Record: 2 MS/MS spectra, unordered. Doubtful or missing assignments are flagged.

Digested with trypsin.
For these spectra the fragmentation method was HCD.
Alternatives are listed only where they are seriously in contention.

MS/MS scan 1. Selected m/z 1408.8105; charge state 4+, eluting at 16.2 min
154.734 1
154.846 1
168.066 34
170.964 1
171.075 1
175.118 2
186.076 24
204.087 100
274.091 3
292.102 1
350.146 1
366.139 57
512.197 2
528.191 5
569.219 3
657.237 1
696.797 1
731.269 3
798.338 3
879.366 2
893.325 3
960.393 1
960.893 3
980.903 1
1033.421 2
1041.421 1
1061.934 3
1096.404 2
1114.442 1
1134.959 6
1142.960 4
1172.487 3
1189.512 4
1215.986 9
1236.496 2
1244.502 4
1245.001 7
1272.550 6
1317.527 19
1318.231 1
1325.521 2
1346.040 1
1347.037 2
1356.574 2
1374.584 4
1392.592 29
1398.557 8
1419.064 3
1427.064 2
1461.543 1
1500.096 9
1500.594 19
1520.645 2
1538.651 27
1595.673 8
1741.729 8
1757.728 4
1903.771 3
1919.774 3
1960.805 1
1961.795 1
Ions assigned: no ion series assigned
First choice: not identified

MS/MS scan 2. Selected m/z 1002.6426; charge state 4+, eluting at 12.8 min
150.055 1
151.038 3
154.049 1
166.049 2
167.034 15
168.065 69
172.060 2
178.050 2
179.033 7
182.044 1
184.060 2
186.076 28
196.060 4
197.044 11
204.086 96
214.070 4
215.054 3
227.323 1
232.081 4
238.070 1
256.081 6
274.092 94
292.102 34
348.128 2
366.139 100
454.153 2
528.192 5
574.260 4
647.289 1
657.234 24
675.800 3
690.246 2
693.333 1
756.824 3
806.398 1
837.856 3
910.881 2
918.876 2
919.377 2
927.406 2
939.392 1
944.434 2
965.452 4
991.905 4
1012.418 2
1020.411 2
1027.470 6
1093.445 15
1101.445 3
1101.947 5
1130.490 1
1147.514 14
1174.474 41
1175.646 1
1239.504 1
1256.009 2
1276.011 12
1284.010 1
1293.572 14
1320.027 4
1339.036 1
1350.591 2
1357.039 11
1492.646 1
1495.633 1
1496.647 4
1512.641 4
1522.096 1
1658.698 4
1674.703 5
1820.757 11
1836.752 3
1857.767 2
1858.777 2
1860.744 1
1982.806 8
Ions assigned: no ion series assigned
First choice: no peptide assigned